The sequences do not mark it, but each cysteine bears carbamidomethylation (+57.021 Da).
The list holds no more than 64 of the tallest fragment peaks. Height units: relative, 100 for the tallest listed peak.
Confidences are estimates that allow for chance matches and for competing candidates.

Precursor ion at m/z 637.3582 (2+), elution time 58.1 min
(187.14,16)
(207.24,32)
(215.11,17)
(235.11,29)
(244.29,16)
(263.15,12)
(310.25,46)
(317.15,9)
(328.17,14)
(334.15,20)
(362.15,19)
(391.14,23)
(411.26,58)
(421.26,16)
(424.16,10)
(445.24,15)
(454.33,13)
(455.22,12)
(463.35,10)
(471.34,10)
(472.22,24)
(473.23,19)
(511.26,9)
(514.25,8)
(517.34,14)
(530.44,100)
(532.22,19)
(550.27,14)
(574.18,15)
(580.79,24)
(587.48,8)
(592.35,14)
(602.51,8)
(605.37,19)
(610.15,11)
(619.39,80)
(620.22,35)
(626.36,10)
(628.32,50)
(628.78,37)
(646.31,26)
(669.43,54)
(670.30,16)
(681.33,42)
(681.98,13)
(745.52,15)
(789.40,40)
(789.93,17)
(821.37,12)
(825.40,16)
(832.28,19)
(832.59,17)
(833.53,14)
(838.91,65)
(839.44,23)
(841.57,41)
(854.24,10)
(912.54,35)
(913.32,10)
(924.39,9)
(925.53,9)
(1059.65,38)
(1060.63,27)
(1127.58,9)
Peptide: TIFAGDPLSKPK
Match probability: 0.99
Modified residues: none | Elemental formula: C59H96N14O17 | Cleavages seen: 6 of 11 | Source protein: TLC domain-containing protein (AB1Y20_008687, A0AB34ISD7) | Position in protein: 68-79 | Taxon: Prymnesium parvum | Measured neutral mass: 1272.702 Da
Ions assigned: a2 187.14, b2 215.11, y2 244.29, a3 334.15, b3 362.15, y8^2+ 421.26, b5-H2O 472.22, y10^2+ 530.44, b6 605.37, parent-H2O^2+ 628.32, y6 669.43, y6 13C 670.30, y8 841.57, y9 912.54, y10 1059.65, y10 13C 1060.63, b11 1127.58

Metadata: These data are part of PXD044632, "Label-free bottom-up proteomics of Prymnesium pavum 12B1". The sample originates from Prymnesium parvum. The digesting enzyme was trypsin. Spectra from Orbitrap Fusion, fragmentation method CID. Low-resolution MS/MS; allow 0.5 m/z on fragment masses.